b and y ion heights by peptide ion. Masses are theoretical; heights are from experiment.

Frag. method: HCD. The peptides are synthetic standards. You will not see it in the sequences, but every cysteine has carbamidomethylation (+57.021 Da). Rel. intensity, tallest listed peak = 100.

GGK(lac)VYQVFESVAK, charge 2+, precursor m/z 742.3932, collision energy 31
115.050/3 [b2]
147.113/11 [y1]
218.150/9 [y2]
315.166/100 [b3]
317.218/2 [y3]
390.219/1 [y7++]
404.250/14 [y4]
414.235/12 [b4]
476.250/2 [b8++]
533.293/6 [y5]
577.298/7 [b5]
585.314/4 [y10++]
669.340/5 [b12++]
680.361/18 [y6]
779.430/10 [y7]
804.425/1 [b7]
907.488/8 [y8]
951.493/1 [b8]
1070.552/32 [y9]
1169.620/11 [y10]
1369.736/1 [y11]

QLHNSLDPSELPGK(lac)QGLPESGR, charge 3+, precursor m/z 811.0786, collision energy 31
175.119/17 [y1]
232.140/3 [y2]
242.150/5 [b2]
319.172/10 [y3]
347.188/2 [b6++]
379.209/14 [b3]
404.701/6 [b7++]
422.220/1 [y8++]
493.252/1 [b4]
496.743/4 [b9++]
545.268/76 [y5]
561.265/11 [b10++]
580.284/4 [b5]
599.315/67 [y11++]
617.807/3 [b11++]
655.857/6 [y12++]
658.352/5 [y6]
693.368/2 [b6]
715.373/48 [y7]
808.395/30 [b7]
812.420/100 [y15++]
843.432/22 [y8]
858.931/8 [b15++]
905.448/8 [b8]
992.480/12 [b9]
1043.548/6 [y9]
1100.548/8 [b20++]
1100.569/8 [y10]
1121.522/20 [b10]
1197.622/57 [y11]
1234.606/15 [b11]
1439.749/1 [y13]

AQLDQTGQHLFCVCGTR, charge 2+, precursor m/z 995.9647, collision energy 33
175.119/33 [y1]
200.103/100 [b2]
313.187/13 [b3]
333.188/22 [y3]
428.214/12 [b4]
490.233/6 [b9++]
493.219/37 [y4]
575.268/12 [y9++]
592.287/23 [y5]
667.808/6 [y11++]
714.342/6 [b7]
718.332/14 [y12++]
752.318/61 [y6]
839.875/11 [y14++]
896.417/26 [y15++]
899.386/94 [y7]
979.459/22 [b9]
1012.470/62 [y8]
1092.543/18 [b10]
1149.529/83 [y9]
1277.588/18 [y10]
1334.609/60 [y11]
1435.657/39 [y12]
1563.715/12 [y13]
1678.742/17 [y14]
1791.827/8 [y15]